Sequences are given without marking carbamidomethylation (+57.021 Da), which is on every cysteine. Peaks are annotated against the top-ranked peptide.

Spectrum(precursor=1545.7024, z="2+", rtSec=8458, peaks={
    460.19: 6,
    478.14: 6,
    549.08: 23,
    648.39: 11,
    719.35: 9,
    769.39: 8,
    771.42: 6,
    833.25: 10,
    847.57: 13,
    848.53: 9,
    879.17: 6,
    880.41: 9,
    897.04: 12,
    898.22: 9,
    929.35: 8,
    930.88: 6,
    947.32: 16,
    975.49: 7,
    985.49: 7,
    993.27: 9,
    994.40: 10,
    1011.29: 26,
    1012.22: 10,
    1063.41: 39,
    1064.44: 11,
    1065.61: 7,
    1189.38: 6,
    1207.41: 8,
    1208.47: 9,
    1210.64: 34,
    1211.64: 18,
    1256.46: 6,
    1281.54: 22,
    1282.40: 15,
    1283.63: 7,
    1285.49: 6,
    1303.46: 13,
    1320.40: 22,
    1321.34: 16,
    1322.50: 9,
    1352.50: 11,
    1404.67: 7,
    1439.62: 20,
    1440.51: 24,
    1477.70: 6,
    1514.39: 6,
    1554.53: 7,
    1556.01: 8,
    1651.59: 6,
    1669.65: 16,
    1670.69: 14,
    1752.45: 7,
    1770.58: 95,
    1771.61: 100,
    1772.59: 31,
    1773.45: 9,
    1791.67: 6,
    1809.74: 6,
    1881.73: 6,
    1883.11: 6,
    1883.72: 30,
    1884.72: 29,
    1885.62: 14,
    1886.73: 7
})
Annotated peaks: y4 = 478.14, y5 +A = 549.08, y6 +V = 648.39, y7 +A = 719.35, y8 +Q = 847.57, y10 +SE = 1063.41, y11 +F = 1210.64, y12 +A = 1281.54, y13 +A = 1352.50, y14 +S = 1439.62, y15 +D = 1554.53, y16 +D = 1669.65, y17 +T = 1770.58, y18 +I = 1883.72, b8 = 897.04, b9 +N = 1011.29, b11 +PV = 1207.41, b12 +I = 1320.40, b17 = 1809.74, y4-H2O = 460.19, b8-H2O = 879.17, b9-H2O = 993.27, b9-NH3 = 994.40, b11-H2O = 1189.38, b12-NH3 = 1303.46, b13-NH3 = 1404.67, b17-H2O = 1791.67, y8+i = 848.53, b9+i = 1012.22, y10+i = 1064.44, y11+i = 1211.64, y12+i = 1282.40, b12+i = 1321.34, y16+i = 1670.69, y17+i = 1771.61, y18+i = 1884.72
Best match: MGTM(ox)DPTFNPVITDDSAAFSEQAVAAMEK - 65% or M(ox)GTMDPTFNPVITDDSAAFSEQAVAAMEK - 35%
Too few site-determining ions to place the modification firmly.
Protein: Glucose-1-phosphatase (agp, P19926)
Neutral mass: 3089.390 Da

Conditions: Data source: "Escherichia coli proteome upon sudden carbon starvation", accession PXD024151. The sample under study is from Escherichia coli. The study compares the proteome of Escherichia coli in exponential growth in LB with cells that were suddenly shifted to carbon-free M9 salts for 4 hours. Each condition has two biological replicates, analysed label-free. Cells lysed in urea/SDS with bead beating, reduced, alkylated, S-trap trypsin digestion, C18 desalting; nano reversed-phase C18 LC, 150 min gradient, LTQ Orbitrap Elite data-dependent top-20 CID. The sample: material: cells. Protease: trypsin. Note that the data were acquired on LTQ Orbitrap Elite with CID fragmentation. MS2 resolution: low (0.5 m/z tolerance).